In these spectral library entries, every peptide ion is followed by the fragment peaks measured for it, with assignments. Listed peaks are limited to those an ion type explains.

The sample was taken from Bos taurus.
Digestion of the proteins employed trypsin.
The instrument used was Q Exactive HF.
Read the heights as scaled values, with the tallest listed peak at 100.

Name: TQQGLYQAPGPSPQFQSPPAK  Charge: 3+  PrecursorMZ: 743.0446
155.082	21	internal-PG
226.119	22	internal-PQ
292.131	20	internal-YQ
299.173	21	internal-QGL
315.201	18	y3+
412.254	50	y4+
499.290	23	y5+
500.268	40	y9++
511.253	17	b5-NH3+
528.283	28	b5+
660.839	25	y13-NH3++
669.352	100	y13++
704.865	32	y14++
774.409	22	y7+
890.433	42	b8+
902.477	28	y8+
999.525	61	y9+
1240.644	22	y12+
1337.679	40	y13+
Posterior probability: 99%

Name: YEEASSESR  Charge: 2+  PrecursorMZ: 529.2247
84.045	17	immonium E-H2O
102.055	26	immonium E
112.088	8	immonium R-NH3
136.076	100	immonium Y
175.118	24	y1+
262.151	19	y2+
265.118	88	a2+
293.113	55	b2+
478.224	10	y4+
565.254	30	y5+
636.291	30	y6+
747.317	9	y7-H2O+
765.333	67	y7+
894.384	12	y8+
Posterior probability: 99%

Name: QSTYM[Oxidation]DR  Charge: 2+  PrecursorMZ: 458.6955
74.061	54	immonium T
84.045	58	immonium Q-NH3
101.071	61	a1+
112.087	27	immonium R-NH3
136.076	99	immonium Y
175.119	100	y1+
198.087	27	b2-H2O+
290.146	28	y2+
437.184	52	y3+
449.688	74	parent-H2O++
Posterior probability: 95%

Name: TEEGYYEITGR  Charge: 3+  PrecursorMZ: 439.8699
102.055	34	immonium E
136.076	100	immonium Y
175.118	29	y1+
203.102	9	a2+
213.086	8	b2-H2O+
215.138	10	internal-IT
232.140	17	y2+
333.188	54	y3+
417.158	7	b4+
446.271	43	y4+
557.304	13	y5-H2O+
575.313	21	y5+
Posterior probability: 99%